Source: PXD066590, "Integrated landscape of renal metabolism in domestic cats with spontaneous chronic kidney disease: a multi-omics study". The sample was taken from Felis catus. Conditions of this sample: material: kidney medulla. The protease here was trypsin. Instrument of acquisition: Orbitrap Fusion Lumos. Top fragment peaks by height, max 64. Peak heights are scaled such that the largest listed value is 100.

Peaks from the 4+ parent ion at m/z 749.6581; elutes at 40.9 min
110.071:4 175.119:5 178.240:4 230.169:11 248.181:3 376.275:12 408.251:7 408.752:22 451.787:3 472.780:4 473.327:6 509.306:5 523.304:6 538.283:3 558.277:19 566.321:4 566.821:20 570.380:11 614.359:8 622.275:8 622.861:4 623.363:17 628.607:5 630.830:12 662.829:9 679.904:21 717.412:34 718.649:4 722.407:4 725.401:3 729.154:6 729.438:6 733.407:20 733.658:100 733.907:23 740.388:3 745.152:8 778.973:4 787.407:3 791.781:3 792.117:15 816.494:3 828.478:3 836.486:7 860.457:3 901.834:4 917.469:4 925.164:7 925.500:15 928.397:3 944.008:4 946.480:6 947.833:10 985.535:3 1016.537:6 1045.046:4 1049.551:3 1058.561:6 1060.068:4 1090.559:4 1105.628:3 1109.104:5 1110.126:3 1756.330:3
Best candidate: [+229.1629]-K[+229.1629]GGDQTSLLVVDK[+229.1629]ETDHM[+15.9949]YR
Probability: 99%
PTMs: a TMT 6/10/11-plex tag on the N-terminus, a TMT 6/10/11-plex tag on K1, a TMT 6/10/11-plex tag on K13 and oxidation on M18 | Elemental formula: C121[13C]12H218N31[15N]3O41S | Calculated monoisotopic mass: 2994.6053 Da | Mass error: -0.7 ppm | Explained intensity: 59% | Backbone bonds with an ion: 11 of 19 | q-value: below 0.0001 | From protein: PDZ domain-containing protein (PDZK1, A0ABI7ZKX1) | Location: 385-404 | Order taken from the database: K1-D4, K13-D16, H17-Y19
Interpreted peaks: 110.071 -> imm(H) | 175.119 -> y1 | 230.169 -> intact tag | 408.752 -> b4^2 | 472.780 -> b5^2 | 523.304 -> b6^2 | 558.277 -> y4-CH4SO | 566.821 -> b7^2 | 614.359 -> b8-H2O^2 | 622.275 -> y4 | 623.363 -> b8^2 | 630.830 -> y8-CH4SO^2 | 662.829 -> y8^2 | 679.904 -> b9^2 | 729.438 -> b10^2 | 733.658 -> parent-CH4SO^4 | 733.907 -> parent-CH4SO^4 13C | 745.152 -> parent-H2O^4 | 778.973 -> b11^2 | 792.117 -> b16^3 | 816.494 -> b4 | 836.486 -> b12^2 | 1058.561 -> y16-CH4SO^2 | 1090.559 -> y16^2